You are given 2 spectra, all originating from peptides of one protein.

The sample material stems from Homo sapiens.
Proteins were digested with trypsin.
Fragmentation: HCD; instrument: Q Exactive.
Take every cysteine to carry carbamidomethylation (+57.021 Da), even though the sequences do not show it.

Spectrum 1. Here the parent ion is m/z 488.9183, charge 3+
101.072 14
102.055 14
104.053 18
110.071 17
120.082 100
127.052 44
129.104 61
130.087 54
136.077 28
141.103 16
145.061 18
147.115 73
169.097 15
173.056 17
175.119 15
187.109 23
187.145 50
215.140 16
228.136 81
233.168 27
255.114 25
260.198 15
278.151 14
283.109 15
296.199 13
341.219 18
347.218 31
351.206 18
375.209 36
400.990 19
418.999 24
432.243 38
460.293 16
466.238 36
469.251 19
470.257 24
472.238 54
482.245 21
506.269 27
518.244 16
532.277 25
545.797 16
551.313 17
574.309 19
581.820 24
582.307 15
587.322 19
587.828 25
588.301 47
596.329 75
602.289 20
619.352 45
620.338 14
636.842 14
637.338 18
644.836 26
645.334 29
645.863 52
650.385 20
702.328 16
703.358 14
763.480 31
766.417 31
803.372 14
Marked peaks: 147.115 y1+; 351.206 y3+; 482.245 y4+; 702.328 y6+; 803.372 y7+; 169.097 b2+; 466.238 b5+; 129.104 y1-H2O+; 130.087 y1-NH3+; 187.109 y2-NH3+; 141.103 a2+; 102.055 imm. E; 104.053 imm. M; 120.082 imm. F; 136.077 imm. Y
Call: APPEAPVTGYMFGK
Confidence: very strong, 99%

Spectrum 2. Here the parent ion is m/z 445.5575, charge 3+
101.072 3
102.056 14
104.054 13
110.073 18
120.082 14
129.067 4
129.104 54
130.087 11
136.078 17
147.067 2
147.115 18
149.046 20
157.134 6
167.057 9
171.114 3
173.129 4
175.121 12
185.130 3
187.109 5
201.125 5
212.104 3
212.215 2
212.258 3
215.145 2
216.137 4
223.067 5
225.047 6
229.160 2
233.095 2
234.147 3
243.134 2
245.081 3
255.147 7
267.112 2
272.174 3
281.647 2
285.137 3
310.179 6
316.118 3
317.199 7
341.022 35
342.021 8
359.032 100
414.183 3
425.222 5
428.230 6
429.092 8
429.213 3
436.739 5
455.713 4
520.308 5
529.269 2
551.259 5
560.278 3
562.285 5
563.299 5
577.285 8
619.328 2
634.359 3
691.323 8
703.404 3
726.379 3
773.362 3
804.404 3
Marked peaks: 147.115 y1+; 425.222 y3+; 562.285 y4+; 281.647 y4++; 691.323 y5+; 804.404 y6+; 216.137 b2+; 773.362 b7+; 455.713 b8++; 129.104 y1-H2O+; 130.087 y1-NH3+; 429.213 y7-H2O++; 551.259 y9-H2O++; 102.056 imm. E; 104.054 imm. M; 110.073 imm. H; 120.082 imm. F
Call: SKEDAIEHFMK
Confidence: very strong, 99%

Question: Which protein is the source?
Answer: Poly [ADP-ribose] polymerase 1 (PARP1, P09874).

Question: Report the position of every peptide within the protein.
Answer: SKEDAIEHFMK (606-616), APPEAPVTGYMFGK (880-893).

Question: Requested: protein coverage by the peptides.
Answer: They cover 2% of the protein, 25 of its 1014 residues.